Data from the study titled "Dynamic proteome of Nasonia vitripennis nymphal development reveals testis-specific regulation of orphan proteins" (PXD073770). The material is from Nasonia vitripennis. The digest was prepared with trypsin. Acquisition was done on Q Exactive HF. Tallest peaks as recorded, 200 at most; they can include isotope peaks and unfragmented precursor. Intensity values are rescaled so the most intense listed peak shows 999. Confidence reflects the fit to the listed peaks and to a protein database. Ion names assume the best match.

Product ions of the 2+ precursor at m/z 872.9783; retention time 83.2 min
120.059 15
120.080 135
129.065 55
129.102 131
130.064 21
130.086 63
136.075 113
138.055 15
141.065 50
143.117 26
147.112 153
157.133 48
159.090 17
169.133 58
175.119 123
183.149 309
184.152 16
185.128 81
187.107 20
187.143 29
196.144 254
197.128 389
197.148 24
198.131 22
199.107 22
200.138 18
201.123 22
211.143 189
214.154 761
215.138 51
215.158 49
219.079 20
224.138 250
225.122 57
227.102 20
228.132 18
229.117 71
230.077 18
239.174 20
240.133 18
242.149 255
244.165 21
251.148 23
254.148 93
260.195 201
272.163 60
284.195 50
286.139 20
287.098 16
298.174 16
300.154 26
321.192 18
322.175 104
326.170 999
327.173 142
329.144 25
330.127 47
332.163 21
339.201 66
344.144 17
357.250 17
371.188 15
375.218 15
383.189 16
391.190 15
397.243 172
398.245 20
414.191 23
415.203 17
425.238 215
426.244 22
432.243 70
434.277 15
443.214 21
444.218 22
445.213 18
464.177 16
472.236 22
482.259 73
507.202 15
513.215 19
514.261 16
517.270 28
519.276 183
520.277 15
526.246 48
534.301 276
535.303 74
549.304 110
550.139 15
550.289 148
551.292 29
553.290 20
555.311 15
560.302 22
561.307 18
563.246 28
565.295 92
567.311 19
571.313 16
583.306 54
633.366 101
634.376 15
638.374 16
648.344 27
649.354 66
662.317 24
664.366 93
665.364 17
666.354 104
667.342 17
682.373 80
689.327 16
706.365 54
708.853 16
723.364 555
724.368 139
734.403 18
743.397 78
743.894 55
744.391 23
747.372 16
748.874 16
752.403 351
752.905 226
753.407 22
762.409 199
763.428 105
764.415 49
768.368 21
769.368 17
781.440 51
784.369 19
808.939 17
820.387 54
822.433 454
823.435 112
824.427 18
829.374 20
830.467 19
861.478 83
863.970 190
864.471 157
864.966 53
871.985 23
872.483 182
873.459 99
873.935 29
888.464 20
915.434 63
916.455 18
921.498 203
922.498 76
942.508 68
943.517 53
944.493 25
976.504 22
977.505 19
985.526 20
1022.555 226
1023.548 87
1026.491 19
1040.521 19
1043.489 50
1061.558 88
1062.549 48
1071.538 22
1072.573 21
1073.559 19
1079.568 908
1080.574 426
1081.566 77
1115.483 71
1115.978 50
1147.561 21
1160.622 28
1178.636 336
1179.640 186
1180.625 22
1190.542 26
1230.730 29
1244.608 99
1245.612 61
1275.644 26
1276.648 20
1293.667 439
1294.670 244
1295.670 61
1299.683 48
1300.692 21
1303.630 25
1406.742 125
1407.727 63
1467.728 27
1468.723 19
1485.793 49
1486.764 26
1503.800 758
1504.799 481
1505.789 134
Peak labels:
ion	m/z
Imm-F	120.080
y1-H2O	129.102
y1-NH3	130.086
y1	147.112
internal-LP-CO	183.149
internal-LP-CO isotope	184.152
internal-TV	201.123
internal-LP	211.143
a2	214.154
a2 isotope	215.158
b2-H2O	224.138
b2-NH3	225.122
internal-LD	229.117
b2	242.149
y2	260.195
internal-GDL	286.139
b3-H2O	321.192
b3-NH3	322.175
internal-PLD	326.170
internal-PLD isotope	327.173
b3	339.201
y3	375.218
internal-PLDV	425.238
internal-PLDV isotope	426.244
y4	432.243
b4-H2O	434.277
internal-PLDVG	482.259
y5	519.276
y5 isotope	520.277
b5-H2O	549.304
b5-NH3	550.289
b5-NH3 isotope	551.292
b5	567.311
internal-PLDVGT	583.306
b6-NH3	649.354
y7	723.364
y7 isotope	724.368
y15-H2O 2+	743.397
y15-H2O 2+ isotope	743.894
y15-H2O 2+ 2nd isotope	744.391
y15 2+	752.403
y15 2+ isotope	752.905
y15 2+ 2nd isotope	753.407
y16 2+	808.939
y8	822.433
y8 isotope	823.435
precursor-H2O 2+	863.970
precursor-H2O 2+ isotope	864.471
precursor-H2O 2+ 2nd isotope	864.966
y9	921.498
y9 isotope	922.498
y10	1022.555
y11-H2O	1061.558
y11	1079.568
y11 isotope	1080.574
y12-H2O	1160.622
y12	1178.636
y12 isotope	1179.640
y13-H2O	1275.644
y13-H2O isotope	1276.648
y13	1293.667
y13 isotope	1294.670
y13 2nd isotope	1295.670
y14	1406.742
y15-H2O	1485.793
y15-NH3	1486.764
y15	1503.800
y15 isotope	1504.799
y15 2nd isotope	1505.789
Top candidate: QLPLDVGTVVGFSGDLK (firm, 99%)
Molecular formula: C79H129N19O25
Precursor error: +0.8 ppm
Matched intensity: 67%
Protein match: Prolyl endopeptidase (A0A7M7LLY6)
Protein's organism: Nasonia vitripennis
Measured neutral mass: 1743.942 Da
Residues the ladder does not order: G11-F12